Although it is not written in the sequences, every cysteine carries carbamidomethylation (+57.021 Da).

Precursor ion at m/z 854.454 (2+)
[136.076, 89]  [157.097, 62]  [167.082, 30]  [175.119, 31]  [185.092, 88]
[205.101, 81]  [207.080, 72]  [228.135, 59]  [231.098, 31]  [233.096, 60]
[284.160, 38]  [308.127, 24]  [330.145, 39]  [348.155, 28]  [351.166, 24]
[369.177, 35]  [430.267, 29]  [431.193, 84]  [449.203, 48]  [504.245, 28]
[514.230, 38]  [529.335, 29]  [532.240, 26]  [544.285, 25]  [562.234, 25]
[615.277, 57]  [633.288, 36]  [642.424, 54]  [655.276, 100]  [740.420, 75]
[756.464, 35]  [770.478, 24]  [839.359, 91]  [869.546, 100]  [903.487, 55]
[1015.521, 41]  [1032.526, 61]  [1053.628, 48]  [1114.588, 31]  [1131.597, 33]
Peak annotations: 207.080 = y2 +MG, 308.127 = y3 +T, 655.276 = y6 +PSY, 839.359 = y8 +PS, 430.267 = b4, 529.335 = b5 +V, 642.424 = b6 +I, 756.464 = b7 +N, 869.546 = b8 +L, 1053.628 = b10 +PS, 330.145 = int(PSY-H2O), 348.155 = int(PSY), 369.177 = int(PSPS), 449.203 = int(PSYT), 532.240 = int(PSPSY), 633.288 = int(PSPSYT), 136.076 = imm(Y)
Interpretation: VKTTVINLPSPSYTMG
How sure: near certain
Lower-ranked matches: none
Modified residues: none
Formula: C76H126N18O24S
Intensity explained: 45%
Bonds covered: 8 of 15
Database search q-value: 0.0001
Protein match: NADP-dependent glyceraldehyde-3-phosphate dehydrogenase (KK1_038102, A0A151RDE3)
Residues: 482-497
Observed mass: 1706.893 Da

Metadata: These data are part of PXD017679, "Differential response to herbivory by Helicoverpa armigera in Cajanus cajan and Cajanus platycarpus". Source organism: Cajanus cajan. Sample conditions: material: leaf. The proteins underwent trypsin digestion. Tandem mass spectra were obtained on Q Exactive HF.